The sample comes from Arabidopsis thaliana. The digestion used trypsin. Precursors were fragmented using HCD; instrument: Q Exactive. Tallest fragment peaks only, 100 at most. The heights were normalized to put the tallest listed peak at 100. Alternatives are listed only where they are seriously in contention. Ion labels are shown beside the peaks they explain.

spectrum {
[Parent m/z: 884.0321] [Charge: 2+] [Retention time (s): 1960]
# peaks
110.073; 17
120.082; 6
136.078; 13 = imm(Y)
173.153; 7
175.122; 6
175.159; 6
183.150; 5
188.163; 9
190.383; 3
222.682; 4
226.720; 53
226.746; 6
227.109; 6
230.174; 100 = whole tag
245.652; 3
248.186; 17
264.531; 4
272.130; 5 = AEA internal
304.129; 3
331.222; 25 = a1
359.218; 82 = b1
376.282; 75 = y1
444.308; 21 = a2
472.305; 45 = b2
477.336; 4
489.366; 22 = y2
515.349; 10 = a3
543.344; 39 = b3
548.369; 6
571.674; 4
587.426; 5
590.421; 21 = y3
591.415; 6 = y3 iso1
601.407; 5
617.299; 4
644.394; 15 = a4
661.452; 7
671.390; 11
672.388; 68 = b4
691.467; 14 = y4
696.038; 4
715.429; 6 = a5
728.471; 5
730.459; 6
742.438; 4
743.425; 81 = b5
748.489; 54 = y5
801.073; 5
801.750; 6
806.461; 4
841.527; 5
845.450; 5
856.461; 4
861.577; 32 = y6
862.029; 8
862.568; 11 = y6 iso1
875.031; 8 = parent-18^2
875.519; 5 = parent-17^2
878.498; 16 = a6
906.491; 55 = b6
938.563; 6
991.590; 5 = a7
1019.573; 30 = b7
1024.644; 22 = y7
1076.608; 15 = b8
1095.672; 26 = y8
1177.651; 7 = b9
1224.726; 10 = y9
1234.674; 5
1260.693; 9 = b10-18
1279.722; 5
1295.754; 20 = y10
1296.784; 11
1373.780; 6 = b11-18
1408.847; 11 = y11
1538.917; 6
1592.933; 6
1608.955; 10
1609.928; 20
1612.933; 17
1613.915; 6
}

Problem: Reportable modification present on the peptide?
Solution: Yes. Mods: a TMT 6/10/11-plex tag on the N-terminus and a TMT 6/10/11-plex tag on K12.

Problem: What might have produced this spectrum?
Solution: [TMT6plex]-EIAEAYLGTTIK[TMT6plex]
Reliability: 0.99
Could also be: none

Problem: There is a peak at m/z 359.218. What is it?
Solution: m/z 359.218 corresponds to b1, i.e. the first residue (E), charge 1+.

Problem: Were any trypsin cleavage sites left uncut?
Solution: There are none.